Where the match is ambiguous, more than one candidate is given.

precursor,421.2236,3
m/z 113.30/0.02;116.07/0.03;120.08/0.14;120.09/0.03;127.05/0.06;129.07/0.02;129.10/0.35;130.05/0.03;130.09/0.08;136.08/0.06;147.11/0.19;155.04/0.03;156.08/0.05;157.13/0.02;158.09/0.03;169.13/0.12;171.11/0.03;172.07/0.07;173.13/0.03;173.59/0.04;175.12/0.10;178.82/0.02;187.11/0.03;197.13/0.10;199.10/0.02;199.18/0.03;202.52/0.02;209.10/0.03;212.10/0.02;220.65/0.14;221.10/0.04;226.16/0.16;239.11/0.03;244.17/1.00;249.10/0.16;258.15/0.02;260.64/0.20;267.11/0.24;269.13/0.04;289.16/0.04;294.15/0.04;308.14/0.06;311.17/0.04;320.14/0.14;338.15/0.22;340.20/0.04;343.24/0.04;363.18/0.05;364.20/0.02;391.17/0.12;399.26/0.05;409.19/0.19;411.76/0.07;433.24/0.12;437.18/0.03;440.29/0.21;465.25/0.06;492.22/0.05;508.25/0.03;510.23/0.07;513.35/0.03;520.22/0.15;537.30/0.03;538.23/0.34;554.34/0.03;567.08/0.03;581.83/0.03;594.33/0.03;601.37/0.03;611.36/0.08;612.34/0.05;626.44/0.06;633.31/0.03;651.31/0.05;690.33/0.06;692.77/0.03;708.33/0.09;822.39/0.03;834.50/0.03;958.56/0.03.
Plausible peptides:
1. EHAAELGNPVPK, 99%
Modifications: none
Chemical formula: C55H88N16O18
Calculated mass: 1260.6463 Da
Mass error: +2.2 ppm
Backbone bonds with an ion: 10 of 11
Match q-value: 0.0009
Observed mass: 1260.649 Da
Residues whose order the peaks leave open: E1-H2
Assignments:
y1: 147.11
y2: 244.17
y3: 343.24
y4: 440.29
y4(2+): 220.65
y6: 611.36
b2: 267.11
b3: 338.15
b4: 409.19
b5: 538.23
b6: 651.31
b7: 708.33
y1-H2O: 129.10
y1-NH3: 130.09
y2-H2O: 226.16
y6-NH3: 594.33
b2-H2O: 249.10
b3-H2O: 320.14
b4-H2O: 391.17
b5-H2O: 520.22
b6-H2O: 633.31
b7-H2O: 690.33
a2: 239.11
a5: 510.23
internal-PV-CO: 169.13
internal-LG: 171.11
internal-GN: 172.07
internal-PV: 197.13
internal-HA: 209.10
internal-NP: 212.10
internal-GNP: 269.13
internal-NPV: 311.17

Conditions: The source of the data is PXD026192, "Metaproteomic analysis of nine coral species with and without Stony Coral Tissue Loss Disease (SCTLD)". Sample details: organism: Pseudodiploria clivosa; material: coral nubbin (tissue with skeleton). Protein cleavage by trypsin. Measurements were performed with Orbitrap Fusion Lumos as the instrument.